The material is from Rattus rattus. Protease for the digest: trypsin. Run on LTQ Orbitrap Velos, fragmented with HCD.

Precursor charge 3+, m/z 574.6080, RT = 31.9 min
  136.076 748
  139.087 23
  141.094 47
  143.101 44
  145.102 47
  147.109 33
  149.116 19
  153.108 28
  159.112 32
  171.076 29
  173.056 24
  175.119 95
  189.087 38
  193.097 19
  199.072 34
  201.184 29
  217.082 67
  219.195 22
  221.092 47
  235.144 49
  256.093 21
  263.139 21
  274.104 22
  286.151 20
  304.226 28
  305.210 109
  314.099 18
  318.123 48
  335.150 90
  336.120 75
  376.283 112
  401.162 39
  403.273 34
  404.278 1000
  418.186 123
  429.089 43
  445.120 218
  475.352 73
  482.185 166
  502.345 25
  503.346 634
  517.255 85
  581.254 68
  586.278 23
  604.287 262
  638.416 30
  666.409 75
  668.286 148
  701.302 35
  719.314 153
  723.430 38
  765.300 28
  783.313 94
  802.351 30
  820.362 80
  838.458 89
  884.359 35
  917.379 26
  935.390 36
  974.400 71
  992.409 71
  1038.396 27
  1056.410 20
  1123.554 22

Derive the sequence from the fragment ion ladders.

Given a precursor m/z of 574.6080 and a charge of 3+, the neutral mass equals 1720.802 Da.

y series, C-terminal end first, starting from the mass of water plus a proton (19.018):
y1 175.119: +156.101 = R
y2 335.150: +160.031 = C(+57.02)
y3 482.185: +147.035 = M(+15.99)
y4 581.254: +99.069 = V
y5 668.286: +87.032 = S
y6 783.313: +115.027 = D
y7 884.359: +101.046 = T
y9 1056.410: +172.051 = maybe D + G; order not shown
From: last y ion; to: whole peptide (MH+); difference: 665.40 = a stretch of undetermined residues

From the N-terminus, the b series, with one proton (1.007) as its origin:
b1 404.278: +403.271 = V with the terminal +304.21
b2 503.346: +99.068 = V
b3 666.409: +163.063 = Y
b4 723.430: +57.021 = G
b5 838.458: +115.028 = D

Match: [+304.2054]-VVYGDTDSVM[+15.9949]C[+57.0215]R, calculated mass 1720.807 Da.

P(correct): 0.99
Peak annotations: Y immonium 136.076, int GD 173.056, y1 175.119, int DT-CO 189.087, int YG-CO 193.097, int DT-H2O 199.072, int DT 217.082, int YG 221.092, int VY-CO 235.144, int GDT-H2O 256.093, int VY 263.139, int GDT 274.104, cleaved tag 305.210, y2-NH3 318.123, y2 335.150, int YGD 336.120, a1 376.283, b1 404.278, y3-CH4SO 418.186, a2 475.352, y3 482.185, b2 503.346, y4-CH4SO 517.255, y4 581.254, y5-CH4SO 604.287, a3 638.416, b3 666.409, y5 668.286, y6-CH4SO 719.314, b4 723.430, y6-H2O 765.300, y6 783.313, y7-CH4SO 820.362, b5 838.458, y7 884.359, y8-CH4SO 935.390, y9-CH4SO 992.409, y9-H2O 1038.396, y9 1056.410, b8-H2O 1123.554